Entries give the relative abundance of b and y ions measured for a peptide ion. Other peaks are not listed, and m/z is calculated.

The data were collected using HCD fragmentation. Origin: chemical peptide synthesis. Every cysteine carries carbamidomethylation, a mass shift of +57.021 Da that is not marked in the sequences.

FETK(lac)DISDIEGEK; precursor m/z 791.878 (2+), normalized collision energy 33
147.113 | 15 <y1>
276.155 | 4 <y2>
277.118 | 54 <b2>
333.177 | 41 <y3>
378.166 | 9 <b3>
462.219 | 32 <y4>
575.304 | 28 <y5>
603.298 | 5 <y10^2>
653.822 | 6 <y11^2>
690.330 | 17 <y6>
693.309 | 7 <b5>
777.362 | 70 <y7>
890.447 | 46 <y8>
1005.474 | 100 <y9>
1205.590 | 31 <y10>
1306.637 | 33 <y11>
1435.680 | 3 <y12>

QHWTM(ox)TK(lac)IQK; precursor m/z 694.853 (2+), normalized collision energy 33
147.113 | 46 <y1>
266.125 | 74 <b2>
275.171 | 57 <y2>
388.255 | 41 <y3>
452.204 | 35 <b3>
553.252 | 11 <b4>
562.294 | 9 <y8^2>
588.372 | 28 <y4>
630.824 | 28 <y9^2>
689.419 | 45 <y5>
801.335 | 29 <b6>
836.455 | 26 <y6>
937.502 | 74 <y7>
1001.451 | 10 <b7>
1114.535 | 11 <b8>
1123.582 | 100 <y8>

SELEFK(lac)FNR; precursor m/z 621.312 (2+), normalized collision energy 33
175.119 | 40 <y1>
217.082 | 78 <b2>
289.162 | 13 <y2>
330.166 | 18 <b3>
392.211 | 7 <y5^2>
436.230 | 38 <y3>
477.234 | 5 <b7^2>
636.346 | 40 <y4>
783.415 | 100 <y5>
912.457 | 82 <y6>
1025.542 | 66 <y7>
1154.584 | 2 <y8>

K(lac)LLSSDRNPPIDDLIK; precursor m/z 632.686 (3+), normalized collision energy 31
147.113 | 60 <y1>
187.144 | 4 <y3^2>
260.197 | 8 <y2>
302.171 | 2 <y5^2>
314.207 | 33 <b2>
373.281 | 4 <y3>
427.292 | 14 <b3>
455.766 | 6 <y8^2>
488.308 | 9 <y4>
493.767 | 3 <b8^2>
590.838 | 5 <y10^2>
603.335 | 11 <y5>
691.867 | 7 <y12^2>
704.875 | 2 <b12^2>
716.419 | 1 <y6>
735.383 | 46 <y13^2>
762.389 | 2 <b13^2>
791.925 | 100 <y14^2>
813.472 | 10 <y7>
818.931 | 3 <b14^2>
848.467 | 22 <y15^2>
910.524 | 7 <y8>
986.527 | 8 <b8>
1083.579 | 3 <b9>

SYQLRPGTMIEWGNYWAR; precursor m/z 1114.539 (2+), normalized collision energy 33
175.119 | 41 <y1>
251.103 | 16 <b2>
379.161 | 26 <b3>
432.235 | 10 <y3>
492.245 | 9 <b4>
648.346 | 31 <b5>
766.363 | 7 <y6>
952.442 | 43 <y7>
1276.635 | 39 <b11>
1580.731 | 100 <y13>
1633.779 | 15 <b14>

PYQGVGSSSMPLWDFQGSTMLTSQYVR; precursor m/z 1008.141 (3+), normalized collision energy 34
175.119 | 44 <y1>
261.123 | 22 <b2>
274.187 | 12 <y2>
389.182 | 33 <b3>
437.251 | 17 <y3>
446.203 | 14 <b4>
545.272 | 20 <b5>
565.309 | 11 <y4>
602.293 | 4 <b6>
652.341 | 40 <y5>
689.325 | 10 <b7>
753.389 | 66 <y6>
759.375 | 8 <y13^2>
776.357 | 3 <b8>
863.389 | 9 <b9>
866.473 | 54 <y7>
994.430 | 22 <b10>
997.514 | 45 <y8>
1098.561 | 32 <y9>
1185.593 | 26 <y10>
1204.567 | 16 <b12>
1242.615 | 100 <y11>
1370.673 | 32 <y12>
1505.673 | 9 <b14>
1517.742 | 16 <y13>
1632.769 | 20 <y14>
1818.848 | 4 <y15>

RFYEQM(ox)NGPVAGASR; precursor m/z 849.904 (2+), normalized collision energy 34
175.119 | 100 <y1>
304.177 | 9 <b2>
390.210 | 13 <y4>
461.247 | 10 <y5>
596.283 | 39 <b4>
657.368 | 11 <y7>
714.389 | 13 <y8>
828.432 | 32 <y9>
1042.441 | 16 <b8>

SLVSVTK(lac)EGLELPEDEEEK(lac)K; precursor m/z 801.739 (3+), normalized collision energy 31
147.113 | 8 <y1>
201.123 | 41 <b2>
300.192 | 13 <b3>
347.229 | 21 <y2>
387.224 | 8 <b4>
394.232 | 1 <b7^2>
425.195 | 1 <y6^2>
458.753 | 1 <b8^2>
476.271 | 9 <y3>
486.292 | 2 <b5>
487.264 | 2 <b9^2>
538.243 | 75 <y8^2>
543.806 | 1 <b10^2>
587.340 | 3 <b6>
594.785 | 8 <y9^2>
605.314 | 7 <y4>
608.327 | 1 <b11^2>
659.306 | 1 <y10^2>
734.357 | 9 <y5>
744.359 | 1 <y12^2>
808.880 | 1 <y13^2>
835.430 | 1 <b15^2>
849.384 | 17 <y6>
899.951 | 1 <b16^2>
959.462 | 1 <y15^2>
964.473 | 1 <b17^2>
973.520 | 9 <b9>
978.426 | 12 <y7>
1075.479 | 100 <y8>
1086.604 | 4 <b10>
1188.563 | 12 <y9>
1215.647 | 7 <b11>
1317.606 | 6 <y10>
1328.731 | 1 <b12>
1425.784 | 1 <b13>
1430.690 | 1 <y11>
1487.711 | 4 <y12>
1616.754 | 2 <y13>
1816.870 | 1 <y14>